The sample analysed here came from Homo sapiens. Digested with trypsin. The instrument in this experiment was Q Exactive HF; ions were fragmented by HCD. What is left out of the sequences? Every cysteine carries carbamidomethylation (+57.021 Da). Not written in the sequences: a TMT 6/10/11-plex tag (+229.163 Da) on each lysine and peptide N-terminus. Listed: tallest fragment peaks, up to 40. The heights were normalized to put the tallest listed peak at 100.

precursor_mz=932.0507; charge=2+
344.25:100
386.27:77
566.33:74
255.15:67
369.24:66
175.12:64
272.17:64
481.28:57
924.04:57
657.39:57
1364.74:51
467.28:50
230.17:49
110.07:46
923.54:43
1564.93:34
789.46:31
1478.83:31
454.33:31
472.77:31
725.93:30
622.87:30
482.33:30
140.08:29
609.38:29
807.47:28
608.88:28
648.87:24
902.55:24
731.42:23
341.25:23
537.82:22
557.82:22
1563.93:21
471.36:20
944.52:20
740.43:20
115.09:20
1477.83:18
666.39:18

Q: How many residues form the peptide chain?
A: Residue count: 14.

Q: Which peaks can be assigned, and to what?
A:
ion	m/z
y1	175.12
y2	272.17
y7	789.46
y8	902.55
y12	1364.74
y13	1477.83
b1	386.27
b7²⁺	537.82
b8²⁺	566.33
b9²⁺	622.87
b10²⁺	666.39
b11	1478.83
y2-NH3	255.15
b2-NH3	482.33
b5-NH3	807.47
b6-NH3	944.52
b8-NH3²⁺	557.82
b10-H2O²⁺	657.39
a2	471.36
precursor-NH3²⁺	923.54
imm. H	110.07
whole tag	230.17
precursor-NH3²⁺ iso1	924.04

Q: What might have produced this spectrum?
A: RLPNNHIGISFIPR [confident, 99%]

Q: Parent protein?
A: Filamin-B (FLNB, O75369), residues 1956 to 1969.

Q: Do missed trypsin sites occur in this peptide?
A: The count is 1, after R1.

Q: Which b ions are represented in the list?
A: b1, b7, b8, b9, b10 and b11.

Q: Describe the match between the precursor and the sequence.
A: The error is +1.4 ppm relative to the theoretical m/z of 932.0494.